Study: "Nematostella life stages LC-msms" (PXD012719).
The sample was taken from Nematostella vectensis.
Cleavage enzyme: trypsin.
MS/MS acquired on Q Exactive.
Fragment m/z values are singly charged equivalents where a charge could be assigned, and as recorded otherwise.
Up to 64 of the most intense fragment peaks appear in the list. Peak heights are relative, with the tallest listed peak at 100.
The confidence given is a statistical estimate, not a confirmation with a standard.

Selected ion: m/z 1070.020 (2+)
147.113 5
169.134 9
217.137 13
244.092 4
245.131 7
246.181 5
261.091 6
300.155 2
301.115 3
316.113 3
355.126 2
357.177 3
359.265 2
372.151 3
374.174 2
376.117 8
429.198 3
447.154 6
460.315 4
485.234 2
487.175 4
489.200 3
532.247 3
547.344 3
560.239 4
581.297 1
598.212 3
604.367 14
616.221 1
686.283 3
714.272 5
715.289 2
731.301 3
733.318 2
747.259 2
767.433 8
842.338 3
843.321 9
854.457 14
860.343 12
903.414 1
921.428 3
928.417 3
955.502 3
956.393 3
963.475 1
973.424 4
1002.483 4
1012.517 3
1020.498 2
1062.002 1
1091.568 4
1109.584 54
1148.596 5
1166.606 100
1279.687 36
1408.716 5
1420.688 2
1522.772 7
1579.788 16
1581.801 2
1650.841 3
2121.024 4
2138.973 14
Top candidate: IMEDAGNELGPGTSYGSTLVK
ID confidence: confident, 99%
Not ruled out: -
Explained intensity: 84% | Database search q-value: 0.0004 | From protein: Endophilin-B1 (NEMVEDRAFT_v1g169360, A7SDK8) | Position in protein: 100-120 | Taxon: Nematostella vectensis | Measured neutral mass: 2138.025 Da | Order not fixed by the main ion series: I1-M2
Fragment ions:
mz,ion
147.113,y1
217.137,a2
244.092,internal-NE
245.131,b2
246.181,y2
261.091,internal-ME
300.155,internal-ELG
301.115,internal-GNE
316.113,internal-EDA
357.177,internal-NEL
359.265,y3
372.151,internal-AGNE
374.174,b3
376.117,internal-MED
447.154,internal-MEDA
460.315,y4
489.200,b4
547.344,y5
560.239,b5
604.367,y6
714.272,b7-NH3
731.301,b7
767.433,y7
842.338,b8-H2O
843.321,b8-NH3
854.457,y8
860.343,b8
955.502,y9
956.393,b9-NH3
973.424,b9
1012.517,y10
1091.568,y11-H2O
1109.584,y11
1148.596,y12-H2O
1166.606,y12
1279.687,y13
1408.716,y14
1522.772,y15
1579.788,y16
1650.841,y17